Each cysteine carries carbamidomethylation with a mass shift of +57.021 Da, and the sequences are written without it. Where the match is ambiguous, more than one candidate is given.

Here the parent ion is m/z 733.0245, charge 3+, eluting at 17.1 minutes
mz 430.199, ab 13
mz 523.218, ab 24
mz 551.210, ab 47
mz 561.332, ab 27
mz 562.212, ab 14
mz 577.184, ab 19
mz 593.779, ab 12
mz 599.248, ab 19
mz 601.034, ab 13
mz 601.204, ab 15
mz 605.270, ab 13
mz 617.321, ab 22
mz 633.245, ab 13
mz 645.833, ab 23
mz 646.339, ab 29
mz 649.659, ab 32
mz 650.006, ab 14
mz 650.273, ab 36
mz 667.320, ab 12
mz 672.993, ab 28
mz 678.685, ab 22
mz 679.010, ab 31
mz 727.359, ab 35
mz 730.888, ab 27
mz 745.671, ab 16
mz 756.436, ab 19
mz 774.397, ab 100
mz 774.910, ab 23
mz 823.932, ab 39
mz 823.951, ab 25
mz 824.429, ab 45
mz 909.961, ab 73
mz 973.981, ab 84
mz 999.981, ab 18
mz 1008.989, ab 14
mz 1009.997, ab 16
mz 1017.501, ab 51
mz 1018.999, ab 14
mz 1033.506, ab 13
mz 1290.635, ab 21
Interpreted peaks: 561.332 [y5] | 1033.506 [y9] | 617.321 [y11^2 +VT] | 1290.635 [y12 +G] | 645.833 [y12^2] | 730.888 [y14^2 +AV] | 774.397 [y15^2 +S] | 823.932 [y16^2 +V] | 909.961 [y18^2 +GN(deam)] | 973.981 [y19^2 +Q] | 649.659 [y19^3] | 1017.501 [y20^2 +S] | 551.210 [b5] | 650.273 [b6 +V] | 1008.989 [y20-NH3^2] | 633.245 [b6-NH3] | 523.218 [a5] | 727.359 [precursor-NH3^3] | 646.339 [y12^2+i] | 824.429 [y16^2+i]
Call: YSQGN(deam)VSAVGVTYDGHTALTR (90%) / YSQ(deam)GNVSAVGVTYDGHTALTR (5%)
Chemical formula: C94H145N27O34
Matched intensity: 68%
Backbone bonds with an ion: 10 of 20
Neutral mass: 2196.052 Da

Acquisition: Protease for the digest: trypsin. What were the spectra measured on? timsTOF Pro.